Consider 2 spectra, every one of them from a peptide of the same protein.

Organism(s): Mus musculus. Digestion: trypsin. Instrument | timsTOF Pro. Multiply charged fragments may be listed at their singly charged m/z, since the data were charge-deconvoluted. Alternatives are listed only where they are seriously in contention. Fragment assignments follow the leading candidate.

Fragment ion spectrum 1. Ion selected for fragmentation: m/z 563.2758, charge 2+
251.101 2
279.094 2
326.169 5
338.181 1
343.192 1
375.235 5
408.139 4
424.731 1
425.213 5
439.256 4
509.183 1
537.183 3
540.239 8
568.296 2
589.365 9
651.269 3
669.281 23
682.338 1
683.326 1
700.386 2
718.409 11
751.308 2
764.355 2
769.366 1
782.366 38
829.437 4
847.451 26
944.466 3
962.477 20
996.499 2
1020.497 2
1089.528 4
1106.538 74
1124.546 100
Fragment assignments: y3+ at 375.235 | y4+ at 589.365 | y5+ at 718.409 | y6+ at 847.451 | y7+ at 962.477 | b2+ at 279.094 | b3+ at 408.139 | b4+ at 537.183 | b5+ at 751.308 | y6-H2O+ at 829.437 | y7-H2O+ at 944.466 | a2+ at 251.101 | a4+ at 509.183
Possible identities:
* YDEEK(+86.04)SLR [very likely, 90%]

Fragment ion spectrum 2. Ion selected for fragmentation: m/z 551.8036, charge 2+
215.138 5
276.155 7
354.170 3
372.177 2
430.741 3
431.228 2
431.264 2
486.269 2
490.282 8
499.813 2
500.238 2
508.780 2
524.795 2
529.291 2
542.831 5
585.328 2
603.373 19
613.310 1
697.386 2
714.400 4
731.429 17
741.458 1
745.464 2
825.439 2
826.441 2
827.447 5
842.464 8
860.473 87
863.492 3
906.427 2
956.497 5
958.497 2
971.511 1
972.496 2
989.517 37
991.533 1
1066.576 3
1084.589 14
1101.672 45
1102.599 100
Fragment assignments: y2+ at 276.155 | y3+ at 490.282 | y4+ at 603.373 | y5+ at 731.429 | y6+ at 860.473 | y6++ at 430.741 | y7+ at 989.517 | b3+ at 372.177 | b4+ at 500.238 | b6+ at 827.447 | b7+ at 956.497 | y5-NH3+ at 714.400 | y6-H2O+ at 842.464 | y7-H2O+ at 971.511 | y7-NH3+ at 972.496 | b3-H2O+ at 354.170 | a2+ at 215.138 | precursor+ at 1102.599 | internal EQLK(+86.04) at 585.328
Possible identities:
* LEEQLK(+86.04)EK [very likely, 90%]

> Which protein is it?
Early endosome antigen 1 (Eea1, Q8BL66).

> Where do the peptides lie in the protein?
YDEEKSLR (179-186), LEEQLKEK (465-472).

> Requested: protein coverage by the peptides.
Sequence coverage is 1% (16 of 1411 residues).